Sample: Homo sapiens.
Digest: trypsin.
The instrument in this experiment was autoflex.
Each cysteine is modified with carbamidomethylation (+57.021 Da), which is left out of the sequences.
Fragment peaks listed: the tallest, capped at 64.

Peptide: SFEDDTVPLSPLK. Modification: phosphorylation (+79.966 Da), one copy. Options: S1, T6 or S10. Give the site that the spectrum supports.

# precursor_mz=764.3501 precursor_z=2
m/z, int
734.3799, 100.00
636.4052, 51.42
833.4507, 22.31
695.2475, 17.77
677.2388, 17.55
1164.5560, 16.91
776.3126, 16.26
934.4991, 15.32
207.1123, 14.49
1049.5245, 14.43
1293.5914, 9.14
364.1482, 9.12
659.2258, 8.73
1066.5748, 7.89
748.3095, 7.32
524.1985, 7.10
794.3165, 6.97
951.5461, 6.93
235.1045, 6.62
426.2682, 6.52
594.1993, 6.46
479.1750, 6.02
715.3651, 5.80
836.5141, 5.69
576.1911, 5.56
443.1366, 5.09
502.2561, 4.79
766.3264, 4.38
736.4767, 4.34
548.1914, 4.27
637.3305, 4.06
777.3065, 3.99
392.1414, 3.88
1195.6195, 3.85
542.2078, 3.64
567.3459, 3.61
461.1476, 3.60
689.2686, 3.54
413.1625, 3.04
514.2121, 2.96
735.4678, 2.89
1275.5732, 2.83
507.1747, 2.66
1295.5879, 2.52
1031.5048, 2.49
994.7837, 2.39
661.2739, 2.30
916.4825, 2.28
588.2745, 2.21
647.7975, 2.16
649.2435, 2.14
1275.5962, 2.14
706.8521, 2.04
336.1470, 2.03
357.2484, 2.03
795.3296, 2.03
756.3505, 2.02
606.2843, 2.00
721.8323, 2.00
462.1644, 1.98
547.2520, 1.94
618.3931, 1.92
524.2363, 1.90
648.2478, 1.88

Compatible with b6 at 695.2475, y6 at 734.3799 and y7 at 833.4507: S10. Not compatible: T6. The evidence from b6 at 695.2475, y6 at 734.3799 and y7 at 833.4507 fits S10 and not S1. S10 is the site: SFEDDTVPLS[Phospho]PLK.

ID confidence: 99%
Annotation: a2 (207.11), b2 (235.10), y3 (357.25), b3 (364.15), FED internal (392.14), y4-98 (426.27), EDDT internal (461.15), b4 (479.18), b5-18 (576.19), PLS[Phospho]PL internal (588.27), b5 (594.20), y6-98 (636.41), y5 (637.33), b6-18 (677.24), b6 (695.25), parent-98^2 (715.37), y6 (734.38), y7-98 (735.47), a7 (766.33), b7-18 (776.31), b7 (794.32), y7 (833.45), y8-98 (836.51), y8-18 (916.48), y8 (934.50), y9-98 (951.55), y9-18 (1031.50), y9 (1049.52), y10-98 (1066.57), y10 (1164.56), y11-98 (1195.62), y11 (1293.59)